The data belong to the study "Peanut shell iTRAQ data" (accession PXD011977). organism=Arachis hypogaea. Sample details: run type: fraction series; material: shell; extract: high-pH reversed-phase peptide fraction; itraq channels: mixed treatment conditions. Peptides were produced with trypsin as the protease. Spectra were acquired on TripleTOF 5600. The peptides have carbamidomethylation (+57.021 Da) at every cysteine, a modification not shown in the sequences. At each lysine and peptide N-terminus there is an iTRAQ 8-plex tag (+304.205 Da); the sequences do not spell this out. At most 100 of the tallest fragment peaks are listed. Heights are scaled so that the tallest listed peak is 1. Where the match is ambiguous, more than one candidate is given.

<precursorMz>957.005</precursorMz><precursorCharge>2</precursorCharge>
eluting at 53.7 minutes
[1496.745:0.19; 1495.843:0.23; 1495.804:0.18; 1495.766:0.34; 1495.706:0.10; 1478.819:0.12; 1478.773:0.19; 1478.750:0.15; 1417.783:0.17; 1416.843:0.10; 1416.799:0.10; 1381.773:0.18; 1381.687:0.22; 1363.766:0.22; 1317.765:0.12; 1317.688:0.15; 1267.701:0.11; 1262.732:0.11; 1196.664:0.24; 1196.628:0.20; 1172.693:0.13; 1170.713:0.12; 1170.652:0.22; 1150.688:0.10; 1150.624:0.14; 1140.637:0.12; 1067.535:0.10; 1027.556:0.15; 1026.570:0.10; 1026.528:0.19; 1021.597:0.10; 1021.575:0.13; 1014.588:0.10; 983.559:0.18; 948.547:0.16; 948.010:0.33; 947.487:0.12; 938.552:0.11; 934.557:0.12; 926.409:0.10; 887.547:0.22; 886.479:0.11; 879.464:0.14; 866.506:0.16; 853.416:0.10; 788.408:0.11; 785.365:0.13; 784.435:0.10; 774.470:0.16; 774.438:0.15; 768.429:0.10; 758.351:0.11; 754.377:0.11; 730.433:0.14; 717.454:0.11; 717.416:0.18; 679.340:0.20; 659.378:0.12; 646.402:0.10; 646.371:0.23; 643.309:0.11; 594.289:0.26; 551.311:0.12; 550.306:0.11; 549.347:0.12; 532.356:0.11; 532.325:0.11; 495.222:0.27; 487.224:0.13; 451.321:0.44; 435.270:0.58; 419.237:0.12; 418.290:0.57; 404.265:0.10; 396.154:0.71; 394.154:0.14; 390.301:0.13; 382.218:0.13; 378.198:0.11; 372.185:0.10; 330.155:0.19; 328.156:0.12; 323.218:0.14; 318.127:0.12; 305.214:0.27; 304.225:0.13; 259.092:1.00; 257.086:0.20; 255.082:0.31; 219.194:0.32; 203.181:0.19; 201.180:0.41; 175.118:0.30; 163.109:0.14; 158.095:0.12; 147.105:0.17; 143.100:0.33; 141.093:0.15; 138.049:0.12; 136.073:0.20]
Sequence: LNNAGIFTVEDFLR (99%)
Molecular formula: C80[13C]7H137N22[15N]O25; Intensity explained: 26%; Bond coverage: 11 of 13; Measured neutral mass: 1911.995 Da; Order not fixed by the main ion series: T8-V9, F12-L13
Fragment assignments: y(1)-17 = 158.095, y(1) = 175.118, intact tag = 305.214, a(1) = 390.301, b(1) = 418.290, y(3) = 435.270, y(4) = 550.306, b(3) = 646.371, y(5) = 679.340, b(4) = 717.416, b(5) = 774.438, y(7) = 879.464, parent-18^2+ = 948.010, y(8) = 1026.528, y(10) = 1196.628, b(10) = 1363.766, y(12) = 1381.687, y(13)-17 = 1478.750, b(11) = 1478.773, y(13) = 1495.766